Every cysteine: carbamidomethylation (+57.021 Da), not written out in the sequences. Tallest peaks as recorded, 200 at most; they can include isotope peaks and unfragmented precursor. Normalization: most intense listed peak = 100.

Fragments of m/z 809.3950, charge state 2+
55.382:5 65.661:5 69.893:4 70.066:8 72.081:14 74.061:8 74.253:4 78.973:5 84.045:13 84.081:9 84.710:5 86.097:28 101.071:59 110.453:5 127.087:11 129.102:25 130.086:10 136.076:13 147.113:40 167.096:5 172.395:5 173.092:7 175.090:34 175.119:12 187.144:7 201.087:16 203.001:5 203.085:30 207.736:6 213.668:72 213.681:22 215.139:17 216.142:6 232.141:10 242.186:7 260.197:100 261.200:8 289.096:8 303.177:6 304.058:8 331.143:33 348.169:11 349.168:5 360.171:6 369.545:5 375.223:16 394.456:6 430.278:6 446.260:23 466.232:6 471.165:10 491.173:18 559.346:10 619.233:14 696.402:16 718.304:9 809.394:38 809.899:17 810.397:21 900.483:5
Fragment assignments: 72.081 -> imm(V), 84.045 -> imm(Q-NH3), 84.081 -> imm(K-NH3), 86.097 -> imm(L/I), 101.071 -> imm(Q), 129.102 -> y1-H2O, 130.086 -> y1-NH3, 147.113 -> y1, 175.090 -> a2, 203.085 -> b2, 242.186 -> y2-H2O, 260.197 -> y2, 261.200 -> y2 isotope, 289.096 -> internal QC, 331.143 -> b3, 375.223 -> y3, 446.260 -> y4, 491.173 -> b4, 559.346 -> y5, 619.233 -> b6, 696.402 -> y6, 718.304 -> b7, 809.394 -> precursor++, 809.899 -> precursor++ isotope, 810.397 -> precursor++ 2nd isotope
Candidates:
#1 AMQCGAVGFHLADLK, confident, 99%
Mods: only the fixed ones
Chemical formula: C70H112N20O20S2
Calculated monoisotopic mass: 1616.7803 Da
Precursor mass error: -3.0 ppm
Matched intensity: 64%
Bonds covered: 11 of 14
Organism: Cryptococcus neoformans
Observed mass: 1616.775 Da
Residues whose order the peaks leave open: A1-M2, G5-A6, G8-F9

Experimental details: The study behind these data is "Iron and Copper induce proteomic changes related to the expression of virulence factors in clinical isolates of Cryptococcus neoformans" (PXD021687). Origin (species): Cryptococcus neoformans VNI. Experimental condition: strain: clinical isolate 2807 (VNI); material: cytoplasmic protein extract of yeast cells; medium: minimal medium. Digestion protease: trypsin. Instrument used: Q Exactive HF.